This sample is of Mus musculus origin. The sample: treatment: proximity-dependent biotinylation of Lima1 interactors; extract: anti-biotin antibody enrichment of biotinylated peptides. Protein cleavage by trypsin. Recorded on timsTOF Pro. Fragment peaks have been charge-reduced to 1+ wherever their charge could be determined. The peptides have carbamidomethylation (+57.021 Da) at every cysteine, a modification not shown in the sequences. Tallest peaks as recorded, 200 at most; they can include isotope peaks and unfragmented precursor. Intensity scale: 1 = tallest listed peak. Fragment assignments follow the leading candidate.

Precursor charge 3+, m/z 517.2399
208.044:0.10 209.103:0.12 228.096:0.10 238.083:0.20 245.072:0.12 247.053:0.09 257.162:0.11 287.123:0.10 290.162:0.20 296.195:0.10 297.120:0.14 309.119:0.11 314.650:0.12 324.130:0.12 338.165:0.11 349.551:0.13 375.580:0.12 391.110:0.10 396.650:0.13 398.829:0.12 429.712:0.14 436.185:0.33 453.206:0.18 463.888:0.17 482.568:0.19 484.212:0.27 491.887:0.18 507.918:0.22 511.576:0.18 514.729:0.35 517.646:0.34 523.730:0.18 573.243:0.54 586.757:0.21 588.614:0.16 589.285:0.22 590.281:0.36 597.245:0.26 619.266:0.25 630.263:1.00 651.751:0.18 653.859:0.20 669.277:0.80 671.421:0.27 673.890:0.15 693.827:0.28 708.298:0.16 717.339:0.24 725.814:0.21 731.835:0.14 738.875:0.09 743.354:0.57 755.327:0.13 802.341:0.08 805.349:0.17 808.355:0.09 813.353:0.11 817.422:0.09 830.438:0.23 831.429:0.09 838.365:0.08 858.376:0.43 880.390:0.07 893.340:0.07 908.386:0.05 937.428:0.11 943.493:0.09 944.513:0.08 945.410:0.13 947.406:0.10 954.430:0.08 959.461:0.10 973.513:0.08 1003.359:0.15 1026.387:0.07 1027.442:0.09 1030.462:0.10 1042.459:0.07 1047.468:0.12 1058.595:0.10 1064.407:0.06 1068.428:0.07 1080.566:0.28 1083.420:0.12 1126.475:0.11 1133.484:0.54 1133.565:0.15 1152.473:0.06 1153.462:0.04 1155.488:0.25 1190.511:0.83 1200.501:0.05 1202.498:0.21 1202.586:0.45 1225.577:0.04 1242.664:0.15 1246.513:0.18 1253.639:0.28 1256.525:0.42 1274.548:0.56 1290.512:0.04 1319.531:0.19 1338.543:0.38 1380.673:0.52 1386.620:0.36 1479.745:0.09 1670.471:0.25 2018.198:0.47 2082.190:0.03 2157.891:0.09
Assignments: 436.185 [y3] | 573.243 [y4] | 287.123 [y4++] | 630.263 [y5] | 743.354 [y6] | 858.376 [y7] | 945.410 [y8] | 523.730 [y9++] | 1133.484 [y10] | 1190.511 [y11] | 669.277 [y12++] | 725.814 [y13++] | 484.212 [y13+++] | 1274.548 [b12] | 514.729 [y9-H2O++] | 586.757 [y11-H2O++] | 1319.531 [y12-H2O] | 1386.620 [y13-CH4SO] | 296.195 [b3-CH4SO] | 1256.525 [b12-H2O]
Likeliest peptide: VLM(ox)GSTSDLGHCEK, high, 99%
Modifications: oxidation on M3
Theoretical neutral mass: 1548.6912 Da
Error: +4.3 ppm
Protein match: Bifunctional phosphoribosylaminoimidazole carboxylase/phosphoribosylaminoimidazole succinocarboxamide synthetase (Paics, Q9DCL9)
Protein's organism: Mus musculus
Measured neutral mass: 1548.698 Da
Specificity: one end was not made by the enzyme
Residues the ladder does not order: E13-K14